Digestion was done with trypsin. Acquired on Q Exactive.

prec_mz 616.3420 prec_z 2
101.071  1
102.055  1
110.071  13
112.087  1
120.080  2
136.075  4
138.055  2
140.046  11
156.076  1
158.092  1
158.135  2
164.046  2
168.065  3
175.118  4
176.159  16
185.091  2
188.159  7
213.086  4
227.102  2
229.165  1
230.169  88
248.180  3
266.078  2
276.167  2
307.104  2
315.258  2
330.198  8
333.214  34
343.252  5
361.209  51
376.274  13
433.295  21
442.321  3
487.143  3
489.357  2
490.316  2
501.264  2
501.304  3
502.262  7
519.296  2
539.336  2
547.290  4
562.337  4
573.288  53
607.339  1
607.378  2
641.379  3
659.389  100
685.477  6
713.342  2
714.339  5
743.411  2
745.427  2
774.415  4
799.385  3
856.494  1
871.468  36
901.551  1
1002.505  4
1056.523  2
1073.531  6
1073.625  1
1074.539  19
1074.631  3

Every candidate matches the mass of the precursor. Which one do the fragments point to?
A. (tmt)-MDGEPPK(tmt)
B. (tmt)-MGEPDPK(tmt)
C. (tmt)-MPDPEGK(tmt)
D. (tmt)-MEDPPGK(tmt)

The answer is C.

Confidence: near certain, 99%
Annotated peaks: 659.389 y4, 230.169 cleaved tag, 573.288 b3, 361.209 b1, 871.468 y6, 333.214 a1, 433.295 y2, 376.274 y1, 330.198 y4^2, 562.337 y3, 774.415 y5, 213.086 int PD, 641.379 y4-H2O, 799.385 b5, 227.102 int PE, 185.091 int PD-CO, 102.055 imm. E, 607.339 precursor-H2O^2